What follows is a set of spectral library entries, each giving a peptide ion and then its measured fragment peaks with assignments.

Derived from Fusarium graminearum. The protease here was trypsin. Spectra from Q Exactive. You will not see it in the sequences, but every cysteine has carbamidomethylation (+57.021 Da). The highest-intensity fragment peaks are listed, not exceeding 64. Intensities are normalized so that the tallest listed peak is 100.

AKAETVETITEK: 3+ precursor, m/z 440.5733
101.072 Th / 9
102.056 Th / 47 <immonium E>
104.054 Th / 23
110.072 Th / 12
120.081 Th / 35
129.066 Th / 7
129.103 Th / 100 <y(1)-H2O>
130.050 Th / 8
130.087 Th / 29 <y(1)-NH3>
136.076 Th / 29
147.113 Th / 54 <y(1)>
155.082 Th / 10
172.116 Th / 7
173.092 Th / 7
173.129 Th / 18
175.119 Th / 25
183.114 Th / 9 <b(2)-NH3>
187.145 Th / 28
189.087 Th / 7
197.129 Th / 11
200.140 Th / 24 <b(2)>
201.086 Th / 12
201.125 Th / 13
203.104 Th / 12
213.088 Th / 18
215.139 Th / 15
217.136 Th / 49
228.135 Th / 8
231.098 Th / 21
240.135 Th / 19
245.129 Th / 10
258.145 Th / 22 <y(2)-H2O>
266.151 Th / 7
276.155 Th / 18 <y(2)>
298.178 Th / 6
302.136 Th / 9 <internal-AET>
357.179 Th / 9
376.191 Th / 17
377.204 Th / 79 <y(3)>
401.287 Th / 12
409.210 Th / 9
427.218 Th / 12
430.231 Th / 7 <internal-KAET>
458.225 Th / 13
464.230 Th / 14
483.258 Th / 28 <b(5)-H2O>
490.291 Th / 26 <y(4)>
501.268 Th / 28 <b(5)>
507.254 Th / 39
535.270 Th / 19
572.299 Th / 14
582.325 Th / 9 <b(6)-H2O>
591.337 Th / 43 <y(5)>
600.336 Th / 14 <b(6)>
617.359 Th / 7
622.299 Th / 53
636.305 Th / 17
653.294 Th / 7
654.323 Th / 30
684.357 Th / 11
685.385 Th / 8
702.369 Th / 27 <y(6)-H2O>
720.381 Th / 33 <y(6)>
749.385 Th / 8
Confidence: firm, 99%

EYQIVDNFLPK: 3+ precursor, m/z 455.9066
101.072 Th / 35 <immonium Q>
101.108 Th / 2 <immonium K>
102.056 Th / 3 <a(1)>
120.081 Th / 40 <immonium F>
129.066 Th / 5
129.103 Th / 20 <y(1)-H2O>
130.087 Th / 9 <y(1)-NH3>
134.994 Th / 2
136.076 Th / 14 <immonium Y>
147.113 Th / 20 <y(1)>
157.134 Th / 4
159.092 Th / 3
183.149 Th / 2 <internal-LP-CO>
185.056 Th / 3
185.165 Th / 3
187.108 Th / 7 <internal-VD-CO>
196.145 Th / 3
197.129 Th / 9
202.085 Th / 4 <internal-DN-CO>
211.144 Th / 3 <internal-LP>
212.067 Th / 2
214.155 Th / 4 <internal-QI-CO>
215.103 Th / 6 <internal-VD>
226.156 Th / 15 <y(2)-H2O>
230.078 Th / 28 <internal-DN>
233.166 Th / 2
234.124 Th / 4 <internal-NF-CO>
234.146 Th / 2
236.116 Th / 7
242.150 Th / 3 <internal-QI>
244.166 Th / 100 <y(2)>
244.629 Th / 12
247.108 Th / 34
253.634 Th / 5
262.120 Th / 3 <internal-NF>
265.119 Th / 11 <a(2)>
275.103 Th / 27 <b(2)-H2O>
292.130 Th / 12 <internal-YQ>
292.658 Th / 3
293.111 Th / 4 <b(2)>
310.141 Th / 2
314.114 Th / 2
329.146 Th / 3 <internal-VDN>
332.125 Th / 6
349.151 Th / 3
357.251 Th / 14 <y(3)>
375.163 Th / 3
375.205 Th / 2 <internal-NFL>
377.146 Th / 20 <internal-DNF>
403.162 Th / 58 <b(3)-H2O>
421.173 Th / 32 <b(3)>
445.209 Th / 6
471.226 Th / 4
488.251 Th / 4
490.233 Th / 2 <internal-DNFL>
504.320 Th / 6 <y(4)>
516.247 Th / 6 <b(4)-H2O>
534.258 Th / 7 <b(4)>
618.365 Th / 6 <y(5)>
694.349 Th / 2
716.363 Th / 7 <y(6)-NH3>
733.391 Th / 17 <y(6)>
832.456 Th / 2 <y(7)>
883.523 Th / 2
Confidence: firm, 99%

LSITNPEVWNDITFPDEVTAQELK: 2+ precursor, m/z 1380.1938
201.124 Th / 4 <b(2)>
212.104 Th / 4 <internal-NP>
216.099 Th / 5 <internal-TN>
227.103 Th / 18 <internal-PE>
253.119 Th / 5
284.160 Th / 6
296.199 Th / 5 <b(3)-H2O>
326.172 Th / 19 <internal-PEV>
329.182 Th / 4 <internal-ITN>
341.145 Th / 6 <internal-NPE>
363.167 Th / 4
371.232 Th / 5 <y(3)-H2O>
397.245 Th / 5 <b(4)-H2O>
398.203 Th / 8
415.257 Th / 4 <b(4)>
416.211 Th / 4
439.256 Th / 6
440.213 Th / 4 <internal-NPEV>
441.199 Th / 5 <internal-PDEV>
442.193 Th / 6 <internal-TNPE>
466.266 Th / 4
494.260 Th / 5
500.271 Th / 5 <y(4)-NH3>
508.278 Th / 5
511.289 Th / 8 <b(5)-H2O>
512.262 Th / 9 <b(5)-NH3>
517.299 Th / 8 <y(4)>
529.297 Th / 6 <b(5)>
541.262 Th / 6
588.337 Th / 15 <y(5)>
595.273 Th / 4
613.283 Th / 5 <internal-PDEVTA>
626.290 Th / 4
689.388 Th / 27 <y(6)>
723.369 Th / 4
737.374 Th / 4 <b(7)-H2O>
738.373 Th / 15 <b(7)-NH3>
741.322 Th / 18 <internal-PEVWND>
755.384 Th / 4 <b(7)>
788.453 Th / 8 <y(7)>
837.428 Th / 5 <b(8)-NH3>
854.440 Th / 9
870.387 Th / 8
888.409 Th / 5
917.501 Th / 14 <y(8)>
937.453 Th / 4
983.464 Th / 6
1032.525 Th / 4 <y(9)>
1111.551 Th / 4 <y(10)-H2O>
1116.566 Th / 5
1118.497 Th / 4
1129.575 Th / 100 <y(10)>
1270.634 Th / 4
1276.655 Th / 25 <y(11)>
1377.696 Th / 52 <y(12)>
1490.773 Th / 18 <y(13)>
1605.812 Th / 11 <y(14)>
1719.844 Th / 30 <y(15)>
1888.896 Th / 5 <y(16)-NH3>
1905.920 Th / 45 <y(16)>
2004.985 Th / 8 <y(17)>
2231.102 Th / 16 <y(19)>
2232.071 Th / 16
2233.105 Th / 8
Confidence: firm, 99%

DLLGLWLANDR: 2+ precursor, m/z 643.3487
89.060 Th / 8
102.055 Th / 3
110.072 Th / 3
120.082 Th / 8
129.103 Th / 7
130.066 Th / 3
133.087 Th / 3
136.076 Th / 3
141.103 Th / 3
143.118 Th / 3 <internal-LG-CO>
147.113 Th / 4
159.092 Th / 22 <immonium W>
171.114 Th / 6 <internal-LG>
175.119 Th / 34 <y(1)>
183.114 Th / 5
199.181 Th / 7 <internal-LL-CO>
201.124 Th / 87 <a(2)>
210.026 Th / 4
211.182 Th / 3
227.176 Th / 5 <internal-LL>
229.119 Th / 67 <b(2)>
261.124 Th / 3
269.186 Th / 6
272.175 Th / 6 <internal-LW-CO>
273.120 Th / 3 <y(2)-NH3>
284.196 Th / 3 <internal-LLG>
286.141 Th / 12
290.147 Th / 4 <y(2)>
297.182 Th / 11
300.171 Th / 4 <internal-LW>
312.158 Th / 4
312.193 Th / 10
324.194 Th / 3 <b(3)-H2O>
342.204 Th / 11 <b(3)>
354.204 Th / 4
357.194 Th / 6 <internal-GLW>
370.137 Th / 3
370.178 Th / 3
371.228 Th / 6 <a(4)>
381.214 Th / 3 <b(4)-H2O>
387.159 Th / 3 <y(3)-NH3>
387.699 Th / 3 <y(6)^2+>
399.225 Th / 31 <b(4)>
404.191 Th / 9 <y(3)>
410.266 Th / 3
467.288 Th / 4
470.279 Th / 6 <internal-LGLW>
475.227 Th / 41 <y(4)>
484.314 Th / 6 <a(5)>
512.308 Th / 3 <b(5)>
545.330 Th / 3
571.287 Th / 3 <y(5)-NH3>
588.312 Th / 51 <y(5)>
589.307 Th / 8
680.383 Th / 3 <b(6)-H2O>
698.387 Th / 3 <b(6)>
774.391 Th / 100 <y(6)>
843.497 Th / 5
887.477 Th / 17 <y(7)>
927.471 Th / 4 <y(8)-NH3>
944.498 Th / 85 <y(8)>
946.513 Th / 5
954.610 Th / 3
1057.577 Th / 19 <y(9)>
Confidence: firm, 99%

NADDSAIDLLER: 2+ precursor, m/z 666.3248
98.024 Th / 5
99.056 Th / 4
110.072 Th / 5
113.072 Th / 13
115.051 Th / 4
120.081 Th / 7
136.076 Th / 6
141.066 Th / 32 <internal-SA-H2O>
147.114 Th / 4
158.093 Th / 100 <a(2)>
159.077 Th / 7 <internal-SA>
159.092 Th / 4
169.061 Th / 18 <b(2)-NH3>
175.120 Th / 26 <y(1)>
186.088 Th / 61 <b(2)>
187.072 Th / 6 <internal-AD>
203.067 Th / 3 <internal-DS>
212.103 Th / 4
242.078 Th / 7
256.092 Th / 4
266.077 Th / 5
269.126 Th / 3
283.104 Th / 4 <b(3)-H2O>
284.088 Th / 9 <b(3)-NH3>
287.137 Th / 3 <y(2)-NH3>
297.126 Th / 5
300.083 Th / 4 <internal-DDS-H2O>
301.115 Th / 9 <b(3)>
302.098 Th / 6 <internal-ADD>
304.161 Th / 12 <y(2)>
312.082 Th / 4
318.094 Th / 5 <internal-DDS>
343.126 Th / 4
353.110 Th / 4
359.028 Th / 5
371.120 Th / 11
381.104 Th / 7
382.087 Th / 3
389.133 Th / 4 <internal-ADDS>
399.117 Th / 7 <b(4)-NH3>
416.141 Th / 6 <b(4)>
417.247 Th / 16 <y(3)>
424.147 Th / 5
442.158 Th / 4
468.140 Th / 4
530.331 Th / 55 <y(4)>
539.174 Th / 3
556.196 Th / 5 <b(6)-H2O>
557.192 Th / 3
574.211 Th / 4 <b(6)>
645.359 Th / 54 <y(5)>
758.442 Th / 59 <y(6)>
829.482 Th / 49 <y(7)>
916.341 Th / 4
916.513 Th / 55 <y(8)>
1013.530 Th / 5 <y(9)-H2O>
1014.513 Th / 3 <y(9)-NH3>
1031.540 Th / 46 <y(9)>
1128.544 Th / 7
1146.568 Th / 76 <y(10)>
1217.605 Th / 4 <y(11)>
1227.595 Th / 18
1228.573 Th / 4
1351.900 Th / 4
Confidence: firm, 99%